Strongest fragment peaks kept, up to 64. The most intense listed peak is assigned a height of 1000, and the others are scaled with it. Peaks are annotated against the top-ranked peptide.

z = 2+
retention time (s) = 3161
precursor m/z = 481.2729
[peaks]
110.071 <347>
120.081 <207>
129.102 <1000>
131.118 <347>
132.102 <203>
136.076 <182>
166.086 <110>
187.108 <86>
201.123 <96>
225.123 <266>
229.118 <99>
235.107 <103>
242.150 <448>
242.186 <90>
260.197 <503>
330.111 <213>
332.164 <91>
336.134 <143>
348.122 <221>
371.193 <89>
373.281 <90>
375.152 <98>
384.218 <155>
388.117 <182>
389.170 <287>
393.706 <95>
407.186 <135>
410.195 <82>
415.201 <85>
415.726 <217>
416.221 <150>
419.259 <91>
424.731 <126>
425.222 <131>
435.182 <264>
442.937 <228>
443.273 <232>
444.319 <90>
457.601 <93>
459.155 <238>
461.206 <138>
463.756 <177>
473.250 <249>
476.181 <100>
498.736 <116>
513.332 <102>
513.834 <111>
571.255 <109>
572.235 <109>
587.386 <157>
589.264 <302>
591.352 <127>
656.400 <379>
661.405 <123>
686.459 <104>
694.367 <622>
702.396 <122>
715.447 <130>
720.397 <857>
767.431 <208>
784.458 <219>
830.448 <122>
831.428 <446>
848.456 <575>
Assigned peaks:
  132.102 y(1)
  260.197 y(2)
  373.281 y(3)
  444.319 y(4)
  591.352 y(5)
  720.397 y(6)
  848.456 y(7)
  424.731 y(7)²⁺
  242.150 b(2)
  371.193 b(3)
  589.264 b(5)
  830.448 b(7)
  415.726 b(7)²⁺
  242.186 y(2)-H2O
  656.400 y(6)-CH4SO
  784.458 y(7)-CH4SO
  831.428 y(7)-NH3
  416.221 y(7)-NH3²⁺
  225.123 b(2)-NH3
  571.255 b(5)-H2O
  572.235 b(5)-NH3
  330.111 int EM[+15.9949]A-H2O
  332.164 int M[+15.9949]AL
  348.122 int EM[+15.9949]A
  461.206 int EM[+15.9949]AL
  476.181 int QEM[+15.9949]A
Likeliest peptide: IQEM[+15.9949]ALKI (prob. 0.99)
Modifications: oxidation on M4
Chemical formula: C42H76N10O13S
Calculated monoisotopic mass: 960.5314 Da
Intensity explained: 46%
Bonds covered: 7 of 7
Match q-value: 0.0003
Protein's organism: Homo sapiens
Stretches of unproven order: none

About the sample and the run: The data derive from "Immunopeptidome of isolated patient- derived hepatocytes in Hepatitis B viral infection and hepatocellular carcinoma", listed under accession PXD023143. The sample under study is from Homo sapiens. Sample details: extract: HLA-I bound peptides (immunoprecipitation). Take into account that no protease digestion was applied to these peptides. Peptides were fragmented with HCD and the spectra were recorded on Orbitrap Fusion Lumos.